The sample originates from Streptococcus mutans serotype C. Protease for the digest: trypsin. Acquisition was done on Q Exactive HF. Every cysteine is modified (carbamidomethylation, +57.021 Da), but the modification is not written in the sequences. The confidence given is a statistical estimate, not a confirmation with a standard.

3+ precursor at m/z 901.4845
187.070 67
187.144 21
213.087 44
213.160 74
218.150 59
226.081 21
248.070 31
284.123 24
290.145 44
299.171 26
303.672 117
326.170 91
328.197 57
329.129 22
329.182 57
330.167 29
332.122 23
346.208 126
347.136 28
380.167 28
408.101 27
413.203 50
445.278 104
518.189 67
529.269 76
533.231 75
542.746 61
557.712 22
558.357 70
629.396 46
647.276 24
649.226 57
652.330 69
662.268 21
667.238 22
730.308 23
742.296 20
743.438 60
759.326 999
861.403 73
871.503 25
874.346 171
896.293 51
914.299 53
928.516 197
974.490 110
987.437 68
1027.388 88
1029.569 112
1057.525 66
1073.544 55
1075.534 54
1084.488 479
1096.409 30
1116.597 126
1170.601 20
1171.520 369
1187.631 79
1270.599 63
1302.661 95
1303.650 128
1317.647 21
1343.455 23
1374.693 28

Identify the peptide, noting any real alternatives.
VIPDAPHETLLTLDASTGQNALVQAK (secure)

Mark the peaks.
218.150 y2 | 346.208 y3 | 445.278 y4 | 558.357 y5 | 629.396 y6 | 743.438 y7 | 871.503 y8 | 928.516 y9 | 1029.569 y10 | 1116.597 y11 | 1187.631 y12 | 1302.661 y13 | 213.160 b2 | 1073.544 b10 | 328.197 y3-H2O | 329.182 y3-NH3 | 1170.601 y12-NH3 | 284.123 int PDA | 299.171 int NAL | 326.170 int IPD | 330.167 int TLD | 647.276 int PDAPHE

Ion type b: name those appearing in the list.
b2 and b10.

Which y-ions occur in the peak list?
y2, y3, y4, y5, y6, y7, y8, y9, y10, y11, y12 and y13.